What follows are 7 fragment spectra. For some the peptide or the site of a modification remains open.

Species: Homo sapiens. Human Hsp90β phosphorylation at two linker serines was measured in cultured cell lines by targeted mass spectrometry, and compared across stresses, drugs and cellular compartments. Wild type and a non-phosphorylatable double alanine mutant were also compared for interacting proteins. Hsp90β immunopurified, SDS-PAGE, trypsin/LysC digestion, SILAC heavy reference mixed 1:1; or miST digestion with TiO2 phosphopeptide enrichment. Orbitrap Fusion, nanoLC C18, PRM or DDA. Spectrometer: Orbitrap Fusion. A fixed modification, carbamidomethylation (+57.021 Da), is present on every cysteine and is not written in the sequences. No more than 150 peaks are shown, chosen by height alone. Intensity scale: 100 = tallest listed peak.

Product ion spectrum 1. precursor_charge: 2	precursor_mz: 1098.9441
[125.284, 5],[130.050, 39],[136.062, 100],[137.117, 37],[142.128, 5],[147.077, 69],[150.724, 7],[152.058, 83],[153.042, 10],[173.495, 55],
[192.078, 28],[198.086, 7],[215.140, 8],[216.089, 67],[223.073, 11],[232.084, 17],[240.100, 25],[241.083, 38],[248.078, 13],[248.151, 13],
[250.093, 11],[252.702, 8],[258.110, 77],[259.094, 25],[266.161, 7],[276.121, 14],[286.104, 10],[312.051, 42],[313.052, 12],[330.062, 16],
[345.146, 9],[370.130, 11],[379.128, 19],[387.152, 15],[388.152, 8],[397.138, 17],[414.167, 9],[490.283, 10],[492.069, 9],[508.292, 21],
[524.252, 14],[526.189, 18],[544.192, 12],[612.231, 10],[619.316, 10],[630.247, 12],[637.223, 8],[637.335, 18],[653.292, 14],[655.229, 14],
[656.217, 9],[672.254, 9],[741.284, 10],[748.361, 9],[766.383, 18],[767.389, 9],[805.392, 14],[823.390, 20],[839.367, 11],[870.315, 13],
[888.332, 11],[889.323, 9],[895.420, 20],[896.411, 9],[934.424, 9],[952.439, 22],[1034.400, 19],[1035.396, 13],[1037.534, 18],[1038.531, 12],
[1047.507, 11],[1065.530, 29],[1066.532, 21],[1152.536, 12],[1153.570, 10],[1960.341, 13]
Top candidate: LEK[+8.0142]EEEEGISQES[+79.9663]SEEEQ (confidence 0.55); alternatively LEK[+8.0142]EEEEGISQESS[+79.9663]EEEQ (confidence 0.30); alternatively LEK[+8.0142]EEEEGIS[+79.9663]QESSEEEQ (confidence 0.15)
Same sequence; the site is what is uncertain.
From protein: High mobility group protein HMG-I/HMG-Y (HMGA1, P17096)
Residues: 90-107
Annotation, taking the likeliest candidate: 130.050 is y1-NH3; 147.077 is y1; 215.140 is a2; 258.110 is y2-H2O; 259.094 is y2-NH3; 276.121 is y2; 345.146 is int SQE; 387.152 is y3-H2O; 388.152 is y3-H2O+i; 490.283 is b4-H2O; 508.292 is b4; 524.252 is b9-H2O^2; 619.316 is b5-H2O; 637.335 is b5; 748.361 is b6-H2O; 766.383 is b6; 767.389 is b6+i; 895.420 is b7; 896.411 is b7+i; 934.424 is b8-H2O; 952.439 is b8; 1034.400 is y9-H3PO4; 1035.396 is y9-H3PO4+i; 1037.534 is a9; 1038.531 is a9+i; 1047.507 is b9-H2O; 1065.530 is b9; 1066.532 is b9+i; 1152.536 is b10

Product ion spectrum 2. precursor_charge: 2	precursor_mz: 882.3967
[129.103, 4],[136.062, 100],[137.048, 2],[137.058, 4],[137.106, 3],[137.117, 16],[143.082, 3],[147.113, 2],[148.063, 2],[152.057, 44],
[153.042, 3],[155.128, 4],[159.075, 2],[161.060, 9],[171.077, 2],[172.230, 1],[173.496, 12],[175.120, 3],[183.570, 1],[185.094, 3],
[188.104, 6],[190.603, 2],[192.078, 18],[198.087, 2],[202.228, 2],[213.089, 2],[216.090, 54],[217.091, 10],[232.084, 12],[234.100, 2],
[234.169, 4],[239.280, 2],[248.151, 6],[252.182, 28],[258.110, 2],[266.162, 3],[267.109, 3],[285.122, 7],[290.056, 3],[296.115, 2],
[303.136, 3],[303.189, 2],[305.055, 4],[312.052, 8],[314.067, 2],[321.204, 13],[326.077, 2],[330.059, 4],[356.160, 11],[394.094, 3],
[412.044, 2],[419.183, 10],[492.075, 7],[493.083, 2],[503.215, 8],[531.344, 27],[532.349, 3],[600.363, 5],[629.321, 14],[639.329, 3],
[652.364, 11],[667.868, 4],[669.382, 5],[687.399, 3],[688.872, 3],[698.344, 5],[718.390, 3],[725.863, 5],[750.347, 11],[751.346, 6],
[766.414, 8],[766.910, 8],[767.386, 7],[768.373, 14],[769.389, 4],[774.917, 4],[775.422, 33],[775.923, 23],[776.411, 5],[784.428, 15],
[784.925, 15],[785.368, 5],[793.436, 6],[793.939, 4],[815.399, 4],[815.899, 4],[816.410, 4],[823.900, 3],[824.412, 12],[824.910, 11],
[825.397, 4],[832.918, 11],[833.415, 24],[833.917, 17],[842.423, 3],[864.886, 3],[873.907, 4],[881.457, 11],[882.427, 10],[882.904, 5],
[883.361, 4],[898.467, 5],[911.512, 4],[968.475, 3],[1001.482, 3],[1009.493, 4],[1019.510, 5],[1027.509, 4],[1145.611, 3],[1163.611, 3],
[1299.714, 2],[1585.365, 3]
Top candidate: NTSAEK[+8.0142]ELSS[+79.9663]PIS[+79.9663]PK[+8.0142] (confidence 0.98)
Intensity explained: 30%
Cleavages seen: 10 of 14
From protein: Microtubule-associated protein 1A (MAP1A, P78559)
Residues: 2010-2024
Annotation: 137.117 is y1-H2O; 155.128 is y1; 188.104 is a2; 198.087 is b2-H2O; 234.169 is y2-H2O; 252.182 is y2; 285.122 is b3-H2O; 303.136 is b3; 321.204 is y3-H3PO4; 356.160 is b4-H2O; 419.183 is y3; 503.215 is b5; 531.344 is y5-H3PO4; 532.349 is y5-H3PO4+i; 629.321 is y5; 639.329 is b6; 698.344 is y6-H3PO4; 725.863 is y13-H3PO4^2; 750.347 is b7-H2O; 751.346 is b7-H2O+i; 768.373 is b7; 769.389 is b7+i; 776.411 is y14-H3PO4^2; 785.368 is y7-H3PO4; 825.397 is y14^2; 833.415 is p-H3PO4^2; 833.917 is p-H3PO4^2+i; 873.907 is p-NH3^2; 898.467 is y8-H3PO4; 968.475 is b9; 1027.509 is y9-H3PO4; 1163.611 is y10-H3PO4

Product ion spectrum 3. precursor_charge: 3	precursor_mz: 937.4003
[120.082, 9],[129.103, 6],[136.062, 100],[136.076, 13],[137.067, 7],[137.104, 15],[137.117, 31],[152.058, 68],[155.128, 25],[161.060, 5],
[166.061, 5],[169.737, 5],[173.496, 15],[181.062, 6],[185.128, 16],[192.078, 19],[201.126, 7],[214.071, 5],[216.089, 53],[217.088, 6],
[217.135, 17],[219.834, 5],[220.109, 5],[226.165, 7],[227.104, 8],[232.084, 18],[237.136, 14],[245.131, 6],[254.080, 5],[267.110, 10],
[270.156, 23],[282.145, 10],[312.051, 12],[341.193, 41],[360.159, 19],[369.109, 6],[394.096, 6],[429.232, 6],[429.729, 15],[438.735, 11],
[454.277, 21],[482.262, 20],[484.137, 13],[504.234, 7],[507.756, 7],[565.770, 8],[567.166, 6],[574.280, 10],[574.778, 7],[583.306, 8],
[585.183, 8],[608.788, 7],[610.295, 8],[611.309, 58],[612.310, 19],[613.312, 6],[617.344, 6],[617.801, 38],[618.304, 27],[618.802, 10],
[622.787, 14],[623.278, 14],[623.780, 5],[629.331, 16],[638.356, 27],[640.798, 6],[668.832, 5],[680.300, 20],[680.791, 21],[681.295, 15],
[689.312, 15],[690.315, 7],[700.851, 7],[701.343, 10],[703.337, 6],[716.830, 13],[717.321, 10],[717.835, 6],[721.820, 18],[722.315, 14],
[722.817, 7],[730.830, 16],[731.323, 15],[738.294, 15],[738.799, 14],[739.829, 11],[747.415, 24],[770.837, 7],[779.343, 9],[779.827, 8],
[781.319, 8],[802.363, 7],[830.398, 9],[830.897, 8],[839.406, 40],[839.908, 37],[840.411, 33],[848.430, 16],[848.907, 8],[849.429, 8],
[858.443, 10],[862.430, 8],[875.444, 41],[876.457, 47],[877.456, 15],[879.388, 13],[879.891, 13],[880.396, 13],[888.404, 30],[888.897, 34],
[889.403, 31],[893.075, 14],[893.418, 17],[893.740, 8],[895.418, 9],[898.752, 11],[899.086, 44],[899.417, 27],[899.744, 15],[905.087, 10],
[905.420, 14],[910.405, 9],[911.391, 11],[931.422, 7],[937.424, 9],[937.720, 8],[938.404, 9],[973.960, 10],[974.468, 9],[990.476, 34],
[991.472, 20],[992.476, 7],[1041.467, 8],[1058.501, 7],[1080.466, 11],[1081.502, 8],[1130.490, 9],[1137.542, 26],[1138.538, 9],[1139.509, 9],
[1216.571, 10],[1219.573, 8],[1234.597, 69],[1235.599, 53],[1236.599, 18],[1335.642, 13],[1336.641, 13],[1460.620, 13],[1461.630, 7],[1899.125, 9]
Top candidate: R[+10.0083]DSLEK[+8.0142]ES[+79.9663]SDDDTPFDGSNYLADK[+8.0142] (confidence 0.60); alternatively R[+10.0083]DSLEK[+8.0142]ESS[+79.9663]DDDTPFDGSNYLADK[+8.0142] (confidence 0.40)
Same sequence; the site is what is uncertain.
From protein: C-myc promoter-binding protein (DENND4A, Q7Z401)
Residues: 1091-1114
Annotation, taking the likeliest candidate: 120.082 is imm. F; 136.076 is imm. Y; 137.117 is y1-H2O; 155.128 is y1; 185.128 is int LA; 201.126 is int SL; 217.088 is int DT; 217.135 is int PF-CO; 245.131 is int PF; 270.156 is y2; 282.145 is b2; 341.193 is y3; 360.159 is int PFD; 429.729 is b7-H2O^2; 438.735 is b7^2; 454.277 is y4; 482.262 is b4; 574.280 is b10-H3PO4^2; 574.778 is b10-H3PO4^2+i; 583.306 is a5; 608.788 is y11-H2O^2; 611.309 is b5; 612.310 is b5+i; 613.312 is b5+2i; 617.344 is y5; 617.801 is y11^2; 618.304 is y11^2+i; 618.802 is y11^2+2i; 689.312 is b12-H3PO4^2; 716.830 is y13-H2O^2; 717.321 is y13-NH3^2; 738.294 is b12^2; 738.799 is b12^2+i; 739.829 is b13-H3PO4^2; 747.415 is b6; 858.443 is b7-H2O; 875.444 is y8; 876.457 is b7; 877.456 is b7+i; 990.476 is y9; 991.472 is y9+i; 992.476 is y9+2i; 1130.490 is b9; 1137.542 is y10; 1138.538 is y10+i; 1216.571 is y11-H2O; 1234.597 is y11; 1235.599 is y11+i; 1236.599 is y11+2i; 1335.642 is y12; 1336.641 is y12+i

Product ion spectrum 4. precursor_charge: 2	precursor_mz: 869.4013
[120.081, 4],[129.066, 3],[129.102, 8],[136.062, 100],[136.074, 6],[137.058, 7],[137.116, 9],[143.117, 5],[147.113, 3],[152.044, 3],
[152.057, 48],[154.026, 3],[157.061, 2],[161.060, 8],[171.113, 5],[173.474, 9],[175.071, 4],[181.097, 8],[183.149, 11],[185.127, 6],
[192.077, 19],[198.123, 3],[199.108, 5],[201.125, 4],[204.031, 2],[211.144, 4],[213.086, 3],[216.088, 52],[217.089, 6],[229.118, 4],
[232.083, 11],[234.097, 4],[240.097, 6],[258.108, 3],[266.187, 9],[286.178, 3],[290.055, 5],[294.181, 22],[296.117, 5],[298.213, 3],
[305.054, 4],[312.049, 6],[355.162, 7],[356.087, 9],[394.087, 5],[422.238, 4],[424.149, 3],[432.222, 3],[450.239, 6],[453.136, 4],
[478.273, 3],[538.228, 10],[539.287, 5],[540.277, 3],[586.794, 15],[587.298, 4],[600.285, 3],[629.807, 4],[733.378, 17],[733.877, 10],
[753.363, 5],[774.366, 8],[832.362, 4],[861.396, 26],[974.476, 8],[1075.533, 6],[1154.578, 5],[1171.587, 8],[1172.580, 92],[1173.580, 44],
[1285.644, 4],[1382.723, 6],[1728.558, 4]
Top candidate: SST[+79.9663]PLPTISSSAENTR[+10.0083] (confidence 0.95)
Intensity explained: 37%
Cleavages seen: 11 of 15
From protein: Lamina-associated polypeptide 2, isoform alpha (TMPO, P42166)
Residues: 158-173
Annotation: 157.061 is b2-H2O; 175.071 is b2; 185.127 is y1; 258.108 is b3-H3PO4; 286.178 is y2; 355.162 is b4-H3PO4; 356.087 is b3; 453.136 is b4; 586.794 is y11^2; 587.298 is y11^2+i; 600.285 is y5; 733.378 is y14-H3PO4^2; 733.877 is y14-H3PO4^2+i; 774.366 is y7; 861.396 is y8; 974.476 is y9; 1075.533 is y10; 1154.578 is y11-H2O; 1172.580 is y11; 1173.580 is y11+i; 1285.644 is y12; 1382.723 is y13

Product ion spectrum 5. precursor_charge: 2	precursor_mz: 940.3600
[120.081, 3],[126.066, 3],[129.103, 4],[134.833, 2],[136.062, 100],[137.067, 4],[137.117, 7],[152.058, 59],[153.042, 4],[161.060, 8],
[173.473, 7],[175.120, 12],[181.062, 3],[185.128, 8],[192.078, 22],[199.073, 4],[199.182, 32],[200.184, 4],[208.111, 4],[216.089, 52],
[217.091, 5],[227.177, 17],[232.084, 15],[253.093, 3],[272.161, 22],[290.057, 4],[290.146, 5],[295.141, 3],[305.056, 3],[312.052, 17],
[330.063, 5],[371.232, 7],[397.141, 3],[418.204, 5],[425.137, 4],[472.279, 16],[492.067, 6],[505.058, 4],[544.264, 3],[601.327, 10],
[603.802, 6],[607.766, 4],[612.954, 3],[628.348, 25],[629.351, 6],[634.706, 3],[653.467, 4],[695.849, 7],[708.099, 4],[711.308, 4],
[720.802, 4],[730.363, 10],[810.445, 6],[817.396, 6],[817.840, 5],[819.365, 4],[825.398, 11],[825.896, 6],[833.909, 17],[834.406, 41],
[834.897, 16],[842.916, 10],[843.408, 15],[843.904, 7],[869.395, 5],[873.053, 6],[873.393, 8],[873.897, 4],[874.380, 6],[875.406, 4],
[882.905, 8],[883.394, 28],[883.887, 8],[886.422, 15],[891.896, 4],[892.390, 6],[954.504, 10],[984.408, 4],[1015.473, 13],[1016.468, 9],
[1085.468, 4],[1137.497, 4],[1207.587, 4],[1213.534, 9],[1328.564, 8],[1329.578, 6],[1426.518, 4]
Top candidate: LLEDS[+79.9663]EES[+79.9663]SEETVSR[+10.0083] (confidence 0.95); alternatively LLEDS[+79.9663]EESS[+79.9663]EETVSR[+10.0083] (confidence 0.05)
Same sequence; the site is what is uncertain.
Intensity explained: 20%
Cleavages seen: 9 of 14
From protein: Pre-mRNA-splicing factor ATP-dependent RNA helicase DHX16 (DHX16, O60231)
Residues: 99-113
Annotation, taking the likeliest candidate: 185.128 is y1; 199.182 is a2; 200.184 is a2+i; 227.177 is b2; 272.161 is y2; 371.232 is y3; 472.279 is y4; 601.327 is y5; 730.363 is y6; 817.396 is y7; 886.422 is y8-H3PO4; 984.408 is y8; 1015.473 is y9-H3PO4; 1016.468 is y9-H3PO4+i; 1426.518 is y12-H3PO4

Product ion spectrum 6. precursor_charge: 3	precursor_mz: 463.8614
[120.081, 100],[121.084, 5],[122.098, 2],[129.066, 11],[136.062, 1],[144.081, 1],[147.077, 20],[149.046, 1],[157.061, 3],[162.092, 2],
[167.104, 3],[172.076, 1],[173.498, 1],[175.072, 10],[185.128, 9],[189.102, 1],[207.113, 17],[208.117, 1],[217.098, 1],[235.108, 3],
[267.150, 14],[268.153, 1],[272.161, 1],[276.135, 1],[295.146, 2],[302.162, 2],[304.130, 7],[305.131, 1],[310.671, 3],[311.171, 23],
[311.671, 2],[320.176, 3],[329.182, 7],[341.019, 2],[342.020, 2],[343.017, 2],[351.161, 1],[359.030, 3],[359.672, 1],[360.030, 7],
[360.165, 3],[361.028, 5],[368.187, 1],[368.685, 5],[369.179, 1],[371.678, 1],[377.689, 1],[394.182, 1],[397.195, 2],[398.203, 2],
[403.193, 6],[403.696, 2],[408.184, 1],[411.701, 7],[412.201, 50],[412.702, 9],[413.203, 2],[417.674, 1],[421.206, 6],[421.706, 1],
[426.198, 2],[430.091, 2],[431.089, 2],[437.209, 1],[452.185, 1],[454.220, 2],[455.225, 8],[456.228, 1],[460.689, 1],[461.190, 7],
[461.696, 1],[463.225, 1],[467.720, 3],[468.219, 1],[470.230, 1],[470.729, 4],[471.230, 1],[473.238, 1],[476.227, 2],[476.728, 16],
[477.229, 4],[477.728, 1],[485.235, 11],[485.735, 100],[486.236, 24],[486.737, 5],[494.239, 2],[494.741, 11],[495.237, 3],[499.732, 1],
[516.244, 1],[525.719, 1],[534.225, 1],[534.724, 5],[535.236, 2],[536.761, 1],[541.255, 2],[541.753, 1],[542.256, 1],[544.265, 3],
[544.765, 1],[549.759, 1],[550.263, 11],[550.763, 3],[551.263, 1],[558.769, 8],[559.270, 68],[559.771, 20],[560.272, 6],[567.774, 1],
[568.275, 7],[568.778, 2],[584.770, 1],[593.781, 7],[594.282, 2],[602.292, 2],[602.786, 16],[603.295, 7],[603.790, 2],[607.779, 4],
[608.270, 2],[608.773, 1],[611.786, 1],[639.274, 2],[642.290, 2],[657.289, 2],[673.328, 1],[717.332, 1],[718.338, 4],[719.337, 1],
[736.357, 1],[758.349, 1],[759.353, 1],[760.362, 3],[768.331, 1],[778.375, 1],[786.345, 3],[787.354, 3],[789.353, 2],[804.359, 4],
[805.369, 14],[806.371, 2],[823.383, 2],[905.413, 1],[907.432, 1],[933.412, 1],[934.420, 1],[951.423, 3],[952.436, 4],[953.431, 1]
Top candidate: SSFFSDR[+10.0083]GS[+79.9663]GSR[+10.0083] (confidence 0.95)
Intensity explained: 67%
Cleavages seen: 8 of 11
From protein: ATP-dependent RNA helicase DDX3X (DDX3X, O00571)
Residues: 82-93
Annotation: 120.081 is imm. F; 121.084 is imm. F+i; 147.077 is a2; 157.061 is b2-H2O; 175.072 is b2; 185.128 is y1; 207.113 is int SF-CO; 208.117 is int SF-CO+i; 217.098 is int SF-H2O; 235.108 is int SF; 267.150 is int FF-CO; 268.153 is int FF-CO+i; 272.161 is y2; 295.146 is int FF; 304.130 is b3-H2O; 305.131 is b3-H2O+i; 311.171 is y3-H2O; 329.182 is y3; 351.161 is int SDR[+10.0083]-H2O; 360.165 is y6^2; 368.685 is y7-H3PO4^2; 369.179 is int SDR[+10.0083]; 398.203 is y4-H3PO4; 412.201 is y8-H3PO4^2; 412.702 is y8-H3PO4^2+i; 413.203 is y8-H3PO4^2+2i; 417.674 is y7^2; 426.198 is int SDR[+10.0083]G; 452.185 is y8-H2O^2; 455.225 is y5-H3PO4; 456.228 is y5-H3PO4+i; 461.190 is y8^2; 461.696 is y8^2+i; 485.735 is y9-H3PO4^2; 486.236 is y9-H3PO4^2+i; 486.737 is y9-H3PO4^2+2i; 516.244 is int FSDR[+10.0083]; 525.719 is y9-H2O^2; 534.724 is y9^2; 559.270 is y10-H3PO4^2; 559.771 is y10-H3PO4^2+i; 560.272 is y10-H3PO4^2+2i; 602.786 is y11-H3PO4^2; 603.295 is y11-H3PO4^2+i; 603.790 is y11-H3PO4^2+2i; 736.357 is y7-H3PO4

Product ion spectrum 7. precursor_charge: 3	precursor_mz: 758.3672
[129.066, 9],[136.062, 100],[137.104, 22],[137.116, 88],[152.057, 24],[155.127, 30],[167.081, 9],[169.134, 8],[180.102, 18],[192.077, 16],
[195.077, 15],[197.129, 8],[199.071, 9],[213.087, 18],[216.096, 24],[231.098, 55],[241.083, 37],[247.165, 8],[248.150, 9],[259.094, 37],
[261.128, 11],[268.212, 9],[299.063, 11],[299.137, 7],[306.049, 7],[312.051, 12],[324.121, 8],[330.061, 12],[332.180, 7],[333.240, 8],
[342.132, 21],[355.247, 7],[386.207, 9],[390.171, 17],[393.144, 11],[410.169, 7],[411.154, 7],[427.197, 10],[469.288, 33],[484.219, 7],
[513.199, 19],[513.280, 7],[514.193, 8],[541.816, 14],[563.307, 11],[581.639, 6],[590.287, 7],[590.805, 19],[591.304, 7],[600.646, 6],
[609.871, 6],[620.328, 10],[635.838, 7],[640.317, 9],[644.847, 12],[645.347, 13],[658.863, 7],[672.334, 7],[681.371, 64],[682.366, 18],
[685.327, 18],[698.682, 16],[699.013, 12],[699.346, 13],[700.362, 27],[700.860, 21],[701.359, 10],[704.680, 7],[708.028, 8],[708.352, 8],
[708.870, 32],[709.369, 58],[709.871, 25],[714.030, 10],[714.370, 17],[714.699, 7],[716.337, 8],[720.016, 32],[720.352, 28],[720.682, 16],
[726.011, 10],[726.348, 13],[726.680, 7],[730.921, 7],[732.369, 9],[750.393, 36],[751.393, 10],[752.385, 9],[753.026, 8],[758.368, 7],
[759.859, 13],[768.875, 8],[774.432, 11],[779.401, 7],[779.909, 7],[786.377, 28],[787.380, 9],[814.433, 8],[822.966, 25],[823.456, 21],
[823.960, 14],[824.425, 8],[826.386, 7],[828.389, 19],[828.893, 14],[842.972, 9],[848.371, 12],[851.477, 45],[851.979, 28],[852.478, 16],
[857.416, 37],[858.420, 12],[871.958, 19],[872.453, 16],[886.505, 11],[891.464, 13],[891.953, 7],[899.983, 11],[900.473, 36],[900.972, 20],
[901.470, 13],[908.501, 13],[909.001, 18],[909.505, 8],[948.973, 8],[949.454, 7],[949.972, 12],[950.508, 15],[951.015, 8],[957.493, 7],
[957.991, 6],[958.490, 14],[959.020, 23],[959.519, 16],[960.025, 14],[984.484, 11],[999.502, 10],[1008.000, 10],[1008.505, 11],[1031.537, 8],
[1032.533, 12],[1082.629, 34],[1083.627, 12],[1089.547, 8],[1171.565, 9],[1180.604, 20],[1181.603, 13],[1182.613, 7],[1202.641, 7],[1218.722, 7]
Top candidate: EETNGPSNQK[+8.0142]PVK[+8.0142]S[+79.9663]PDNSIK[+8.0142] (confidence 0.99)
Intensity explained: 53%
Cleavages seen: 14 of 19
From protein: REST corepressor 1 (RCOR1, Q9UKL0)
Residues: 447-466
Annotation: 137.116 is y1-H2O; 155.127 is y1; 169.134 is int PV-CO; 197.129 is int PV; 213.087 is int PD; 216.096 is int TN; 231.098 is a2; 241.083 is b2-H2O; 259.094 is b2; 268.212 is y2; 299.137 is int PSN; 332.180 is y6-H2O^2; 333.240 is int K[+8.0142]PV; 342.132 is b3-H2O; 355.247 is y3; 427.197 is int PSNQ; 469.288 is y4; 513.199 is b5-H2O; 514.193 is b5-NH3; 541.816 is y10-H3PO4^2; 563.307 is int PSNQK[+8.0142]; 590.805 is y10^2; 591.304 is y10^2+i; 609.871 is y11-H3PO4^2; 658.863 is y11^2; 672.334 is y18^3; 681.371 is y6; 682.366 is y6+i; 714.370 is y12-NH3^2; 730.921 is y13-H3PO4^2; 750.393 is y7-H3PO4; 751.393 is y7-H3PO4+i; 752.385 is y7-H3PO4+2i; 758.368 is p^3; 774.432 is y14-H3PO4^2; 779.909 is y13^2; 814.433 is y14-H2O^2; 822.966 is y15-H3PO4^2; 823.456 is y15-H3PO4^2+i; 823.960 is y15-H3PO4^2+2i; 848.371 is y7; 851.477 is y16-H3PO4^2; 851.979 is y16-H3PO4^2+i; 852.478 is y16-H3PO4^2+2i; 871.958 is y15^2; 872.453 is y15^2+i; 886.505 is y8-H3PO4; 891.464 is y16-H2O^2; 891.953 is y16-NH3^2; 900.473 is y16^2; 900.972 is y16^2+i; 901.470 is y16^2+2i; 908.501 is y17-H3PO4^2; 909.001 is y17-H3PO4^2+i; 909.505 is y17-H3PO4^2+2i; 948.973 is y17-NH3^2; 957.493 is y17^2; 957.991 is y17^2+i; 958.490 is y17^2+2i; 959.020 is y18-H3PO4^2; 959.519 is y18-H3PO4^2+i; 960.025 is y18-H3PO4^2+2i; 984.484 is y8; 999.502 is y18-NH3^2; 1008.000 is y18^2; 1008.505 is y18^2+i; 1082.629 is y10-H3PO4; 1083.627 is y10-H3PO4+i; 1180.604 is y10; 1181.603 is y10+i; 1182.613 is y10+2i; 1218.722 is y11-H3PO4